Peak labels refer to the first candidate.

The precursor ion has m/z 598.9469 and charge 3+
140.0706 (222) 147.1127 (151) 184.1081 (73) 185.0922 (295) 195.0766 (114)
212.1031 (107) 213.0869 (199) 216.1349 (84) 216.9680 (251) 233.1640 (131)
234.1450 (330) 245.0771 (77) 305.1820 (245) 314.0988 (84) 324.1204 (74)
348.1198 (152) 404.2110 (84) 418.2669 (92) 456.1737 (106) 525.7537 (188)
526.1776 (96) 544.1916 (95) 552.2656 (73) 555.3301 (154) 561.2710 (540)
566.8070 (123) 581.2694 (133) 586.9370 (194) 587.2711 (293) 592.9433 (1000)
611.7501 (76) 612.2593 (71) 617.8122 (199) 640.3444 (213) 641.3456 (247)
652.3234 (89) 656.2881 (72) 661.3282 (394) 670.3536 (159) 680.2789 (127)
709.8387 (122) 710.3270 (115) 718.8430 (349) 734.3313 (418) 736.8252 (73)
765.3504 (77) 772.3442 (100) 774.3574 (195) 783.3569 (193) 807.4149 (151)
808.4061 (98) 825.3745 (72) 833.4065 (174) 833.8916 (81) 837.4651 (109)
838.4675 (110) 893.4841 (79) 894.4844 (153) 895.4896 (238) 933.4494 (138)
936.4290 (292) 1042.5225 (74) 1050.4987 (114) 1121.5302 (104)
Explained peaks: parent-H2O+++ = 592.94, y10++ = 561.27, y12++ = 661.33, y13++ = 718.84, y2 = 234.15, y3 = 305.18, b2-NH3 = 213.09, y11++ = 617.81, y14-H2O++ = 774.36, y14++ = 783.36, y9++ = 525.75, y6 = 670.35, y5 = 555.33, y7 = 807.41, y1 = 147.11, b12-H2O++ = 680.28, y13-H2O++ = 709.84, y13-NH3++ = 710.33, y9 = 1050.50, b2-H2O = 212.10, b4-H2O = 456.17, y10 = 1121.53, b14-H2O++ = 772.34, b5-NH3 = 544.19, y4 = 418.27, y12-H2O++ = 652.32, y2-H2O = 216.13, y7++ = 404.21, y15++ = 833.89, ED internal = 245.08, b11-H2O++ = 611.75, b13-H2O++ = 736.83, y10-H2O++ = 552.27, y15-NH3++ = 825.37, b6-H2O = 656.29
ID: QTEDSLANEHDHLASK
Match confidence: firm, 99%
Mods: none | Precursor mass error: +0.5 ppm | Share of listed intensity explained: 57% | Bonds covered: 14 of 15 | From protein: Kinectin 1 (KTN1, A0AAA9SFW6) | Position in protein: 618-633 | Measured neutral mass: 1793.819 Da

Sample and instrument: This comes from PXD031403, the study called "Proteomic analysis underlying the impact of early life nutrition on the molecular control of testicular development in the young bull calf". The sample is from Bos taurus. Recorded for this sample: material: testes parenchyma. enzyme=trypsin. Peptides were fragmented with HCD and the spectra were recorded on Q Exactive.